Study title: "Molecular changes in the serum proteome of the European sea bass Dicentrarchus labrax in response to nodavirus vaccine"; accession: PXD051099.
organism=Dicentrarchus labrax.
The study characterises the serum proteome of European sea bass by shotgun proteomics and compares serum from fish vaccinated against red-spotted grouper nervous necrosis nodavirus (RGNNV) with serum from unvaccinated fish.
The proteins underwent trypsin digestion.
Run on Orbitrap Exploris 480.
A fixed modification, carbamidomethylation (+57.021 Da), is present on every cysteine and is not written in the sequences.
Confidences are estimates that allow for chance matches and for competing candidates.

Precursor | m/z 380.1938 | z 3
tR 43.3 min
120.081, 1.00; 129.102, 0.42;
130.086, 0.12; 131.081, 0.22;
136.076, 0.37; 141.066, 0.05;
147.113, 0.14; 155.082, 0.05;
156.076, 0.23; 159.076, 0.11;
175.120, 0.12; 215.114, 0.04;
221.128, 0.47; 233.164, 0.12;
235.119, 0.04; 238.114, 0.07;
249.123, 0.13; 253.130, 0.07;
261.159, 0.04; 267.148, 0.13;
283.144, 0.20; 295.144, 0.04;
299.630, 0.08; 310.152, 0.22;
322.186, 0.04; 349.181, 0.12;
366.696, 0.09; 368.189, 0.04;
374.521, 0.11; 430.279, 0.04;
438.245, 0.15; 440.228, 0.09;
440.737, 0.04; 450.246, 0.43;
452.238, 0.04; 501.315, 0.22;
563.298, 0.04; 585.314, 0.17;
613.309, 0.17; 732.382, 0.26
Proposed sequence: GTTFFFKGPH [confident]
Modified residues: none | Monoisotopic mass: 1137.5607 Da | Matched intensity: 56% | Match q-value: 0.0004 | Precursor neutral mass: 1137.560 Da
Marked peaks: immonium F (120.081), a2 (131.081), b2-H2O (141.066), internal GP (155.082), y1 (156.076), b2 (159.076), internal TF-CO (221.128), y2-H2O (235.119), internal TF (249.123), y2 (253.130), internal FF-CO (267.148), internal FF (295.144), y3 (310.152), y6^2+ (366.696), parent-NH3^3+ (374.521), y4 (438.245), y7^2+ (440.228), y5 (585.314), y6 (732.382)